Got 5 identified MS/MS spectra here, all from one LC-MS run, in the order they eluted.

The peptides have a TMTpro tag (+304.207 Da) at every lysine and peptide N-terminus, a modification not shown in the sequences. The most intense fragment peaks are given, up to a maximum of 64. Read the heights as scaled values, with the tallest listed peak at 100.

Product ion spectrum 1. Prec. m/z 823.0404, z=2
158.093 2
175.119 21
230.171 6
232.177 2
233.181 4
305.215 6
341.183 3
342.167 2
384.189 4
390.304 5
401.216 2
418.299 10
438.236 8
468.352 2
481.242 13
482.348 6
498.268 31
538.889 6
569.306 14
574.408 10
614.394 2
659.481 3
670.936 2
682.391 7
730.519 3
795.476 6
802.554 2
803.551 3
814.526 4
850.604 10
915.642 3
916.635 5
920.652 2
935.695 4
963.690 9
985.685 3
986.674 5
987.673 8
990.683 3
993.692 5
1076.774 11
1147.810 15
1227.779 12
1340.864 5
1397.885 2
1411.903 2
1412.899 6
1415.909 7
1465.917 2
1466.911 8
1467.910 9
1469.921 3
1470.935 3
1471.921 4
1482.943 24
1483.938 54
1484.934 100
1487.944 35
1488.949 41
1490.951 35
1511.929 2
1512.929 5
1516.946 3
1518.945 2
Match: IKIIAPPER (confident)
Labelled peaks:
y(1)-NH3: 158.09
y(1): 175.12
intact tag: 305.22
y(3)-NH3: 384.19
a(1): 390.30
y(3): 401.22
b(1): 418.30
y(4)-NH3: 481.24
y(4): 498.27
b(4)^2+: 538.89
y(5): 569.31
b(5)^2+: 574.41
y(8)^2+: 614.39
internal-KII: 659.48
y(6): 682.39
internal-KIIA: 730.52
y(7): 795.48
parent-NH3^2+: 814.53
b(2): 850.60
a(3): 935.70
b(3): 963.69
b(4): 1076.77
b(5): 1147.81
y(8): 1227.78

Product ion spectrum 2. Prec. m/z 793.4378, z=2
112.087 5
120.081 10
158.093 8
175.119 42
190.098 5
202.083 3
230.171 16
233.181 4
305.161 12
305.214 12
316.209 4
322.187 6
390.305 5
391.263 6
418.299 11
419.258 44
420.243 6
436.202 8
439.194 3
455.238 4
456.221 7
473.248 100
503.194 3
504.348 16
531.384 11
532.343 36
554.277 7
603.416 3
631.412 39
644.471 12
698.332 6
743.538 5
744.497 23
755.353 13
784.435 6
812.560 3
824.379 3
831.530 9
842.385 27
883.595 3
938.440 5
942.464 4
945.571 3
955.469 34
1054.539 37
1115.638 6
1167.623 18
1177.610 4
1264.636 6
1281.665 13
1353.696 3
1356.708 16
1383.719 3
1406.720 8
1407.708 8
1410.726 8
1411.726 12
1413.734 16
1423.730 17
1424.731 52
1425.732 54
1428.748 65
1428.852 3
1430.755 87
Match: NIVLSGGSTMFR (probable)
Labelled peaks:
imm R-NH3: 112.09
imm F: 120.08
y(1)-NH3: 158.09
y(1): 175.12
internal-SGG: 202.08
y(2)-NH3: 305.16
intact tag: 305.21
y(2): 322.19
a(1): 391.26
b(1): 419.26
y(3)-NH3: 436.20
a(2): 504.35
b(2): 532.34
y(4): 554.28
a(3): 603.42
b(3): 631.41
y(6): 698.33
b(4): 744.50
y(7): 755.35
parent-H2O^2+: 784.44
y(8)-H2O: 824.38
b(5): 831.53
y(8): 842.39
y(9)-NH3: 938.44
b(7): 945.57
y(9): 955.47
y(10): 1054.54
b(9)-H2O: 1115.64
y(11): 1167.62

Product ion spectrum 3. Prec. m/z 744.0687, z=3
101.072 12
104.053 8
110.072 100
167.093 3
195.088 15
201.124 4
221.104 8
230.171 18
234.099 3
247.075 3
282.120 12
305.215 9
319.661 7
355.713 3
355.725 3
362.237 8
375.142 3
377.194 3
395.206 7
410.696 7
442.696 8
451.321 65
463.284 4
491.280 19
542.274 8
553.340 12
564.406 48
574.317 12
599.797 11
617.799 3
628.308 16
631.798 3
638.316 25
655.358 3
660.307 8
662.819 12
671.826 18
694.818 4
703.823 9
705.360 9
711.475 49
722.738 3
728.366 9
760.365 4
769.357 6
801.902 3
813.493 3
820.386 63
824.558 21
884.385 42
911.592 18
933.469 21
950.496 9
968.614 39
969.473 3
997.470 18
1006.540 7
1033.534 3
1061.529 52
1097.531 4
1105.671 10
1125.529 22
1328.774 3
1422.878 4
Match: GEM(ox)MDLQHGSLFLK (confident)
Labelled peaks:
imm Q: 101.07
imm M: 104.05
imm H: 110.07
internal-HG-CO: 167.09
internal-HG: 195.09
internal-SL: 201.12
internal-MD: 247.08
internal-HGS: 282.12
intact tag: 305.22
b(1): 362.24
internal-HGSL: 395.21
y(1): 451.32
a(2): 463.28
b(2): 491.28
y(7)^2+: 553.34
y(2): 564.41
b(3)-CH4SO: 574.32
b(8)^2+: 631.80
b(3): 638.32
b(9)^2+: 660.31
b(10)-H2O^2+: 694.82
b(10)^2+: 703.82
b(4)-CH4SO: 705.36
y(3): 711.48
parent-CH4SO^3+: 722.74
b(11)^2+: 760.37
b(4): 769.36
b(5)-CH4SO: 820.39
y(4): 824.56
b(5): 884.39
y(5): 911.59
b(6)-CH4SO: 933.47
y(6): 968.61
a(6): 969.47
b(6): 997.47
b(7)-CH4SO: 1061.53
a(7): 1097.53
y(7): 1105.67
b(7): 1125.53

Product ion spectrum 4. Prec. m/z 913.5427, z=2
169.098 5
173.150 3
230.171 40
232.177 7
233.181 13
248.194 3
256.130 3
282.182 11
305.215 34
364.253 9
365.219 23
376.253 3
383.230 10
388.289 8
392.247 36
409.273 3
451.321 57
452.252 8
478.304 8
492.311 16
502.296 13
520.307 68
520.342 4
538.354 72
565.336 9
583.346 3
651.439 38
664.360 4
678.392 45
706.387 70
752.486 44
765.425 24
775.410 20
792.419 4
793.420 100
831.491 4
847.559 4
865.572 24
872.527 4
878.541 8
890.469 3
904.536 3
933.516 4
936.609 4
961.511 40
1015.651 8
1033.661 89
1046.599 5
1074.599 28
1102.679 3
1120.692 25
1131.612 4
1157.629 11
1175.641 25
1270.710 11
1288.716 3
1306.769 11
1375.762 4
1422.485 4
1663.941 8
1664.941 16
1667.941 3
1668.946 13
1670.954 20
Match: SQWSPALTISK (confident)
Labelled peaks:
internal-PA: 169.10
internal-SPA: 256.13
internal-PAL: 282.18
intact tag: 305.22
a(1): 364.25
internal-PALT: 383.23
b(1): 392.25
y(1): 451.32
a(2): 492.31
b(2)-H2O: 502.30
b(2): 520.31
y(2)-H2O: 520.34
y(2): 538.35
internal-PALTIS: 583.35
y(3): 651.44
a(3): 678.39
b(3): 706.39
y(4): 752.49
a(4): 765.43
b(4)-H2O: 775.41
b(4): 793.42
y(5)-H2O: 847.56
y(5): 865.57
b(5): 890.47
parent-H2O^2+: 904.54
a(6): 933.52
y(6): 936.61
b(6): 961.51
y(7)-H2O: 1015.65
y(7): 1033.66
a(7): 1046.60
b(7): 1074.60
y(8)-H2O: 1102.68
y(8): 1120.69
b(8)-H2O: 1157.63
b(8): 1175.64
b(9)-H2O: 1270.71
b(9): 1288.72
y(9): 1306.77
b(10): 1375.76

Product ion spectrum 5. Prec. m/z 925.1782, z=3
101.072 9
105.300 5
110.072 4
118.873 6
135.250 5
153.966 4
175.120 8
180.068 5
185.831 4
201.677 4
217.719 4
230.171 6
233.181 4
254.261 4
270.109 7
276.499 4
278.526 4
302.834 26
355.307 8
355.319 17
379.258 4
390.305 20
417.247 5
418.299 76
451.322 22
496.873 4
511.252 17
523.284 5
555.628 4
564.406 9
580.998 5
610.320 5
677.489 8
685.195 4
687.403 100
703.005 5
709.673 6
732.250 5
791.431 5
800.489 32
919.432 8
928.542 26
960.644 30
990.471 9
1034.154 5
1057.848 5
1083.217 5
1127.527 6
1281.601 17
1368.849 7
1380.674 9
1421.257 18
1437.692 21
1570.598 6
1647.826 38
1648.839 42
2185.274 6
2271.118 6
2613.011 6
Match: LPGDIQVVPIGVGPHANMQELER (confident)
Labelled peaks:
imm Q: 101.07
imm H: 110.07
y(1): 175.12
internal-PGD: 270.11
a(1): 390.31
y(3): 417.25
b(1): 418.30
internal-PGDIQ: 511.25
internal-PGDIQV: 610.32
b(4): 687.40
b(5): 800.49
y(7): 919.43
b(6): 928.54
y(8): 990.47
y(9): 1127.53
y(11): 1281.60
y(12): 1380.67
y(13): 1437.69
y(15): 1647.83
y(15) M+1: 1648.84

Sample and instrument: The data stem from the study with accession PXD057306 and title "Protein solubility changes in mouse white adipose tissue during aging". Sampled organism(s): Mus musculus. Conditions of this sample: run type: fraction series; material: white adipose tissue; fraction: basic pH reverse phase fraction 40. Protease: trypsin. Measured on Q Exactive HF (HCD).